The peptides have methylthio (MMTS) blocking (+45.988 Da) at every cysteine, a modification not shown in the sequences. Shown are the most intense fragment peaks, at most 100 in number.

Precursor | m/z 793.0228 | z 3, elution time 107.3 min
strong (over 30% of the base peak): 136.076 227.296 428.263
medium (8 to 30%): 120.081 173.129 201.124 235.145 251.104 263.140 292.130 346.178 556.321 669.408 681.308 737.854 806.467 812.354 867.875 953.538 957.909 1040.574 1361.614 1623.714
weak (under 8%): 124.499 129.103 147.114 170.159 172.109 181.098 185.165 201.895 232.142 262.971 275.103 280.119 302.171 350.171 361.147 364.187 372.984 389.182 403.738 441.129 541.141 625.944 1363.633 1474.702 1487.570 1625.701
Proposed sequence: LSYVYQCIGCDSFHLQPVGR (prob. 99%)
Modified residues: only the fixed ones
Precursor mass error: -2.4 ppm
Matched intensity: 71%
Backbone bonds with an ion: 13 of 19
Observed mass: 2376.047 Da
Order not fixed by the main ion series: L1-S2, Y5-Q6, G9-D11, P17-V18, G19-R20
Interpreted peaks:
y(2): 232.142
y(4): 428.263
y(5): 556.321
y(6): 669.408
y(7): 806.467
y(7) 2+: 403.738
y(8): 953.538
y(9): 1040.574
y(12): 1361.614
y(12) 2+: 681.308
y(13): 1474.702
y(13) 2+: 737.854
y(14) 2+: 812.354
y(16) 2+: 957.909
b(2): 201.124
b(3): 364.187
y(15)-NH3 2+: 867.875
b(3)-H2O: 346.178
a(2): 173.129
YV-CO internal: 235.145
SY internal: 251.104
YV internal: 263.140
YQ internal: 292.130
SYV internal: 350.171
YQC internal: 441.129
imm. F: 120.081
imm. Y: 136.076

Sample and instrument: In terms of species, the sample is from Arabidopsis thaliana. Proteins were proteolysed with trypsin. Spectra were recorded on Orbitrap Exploris 480 using HCD fragmentation.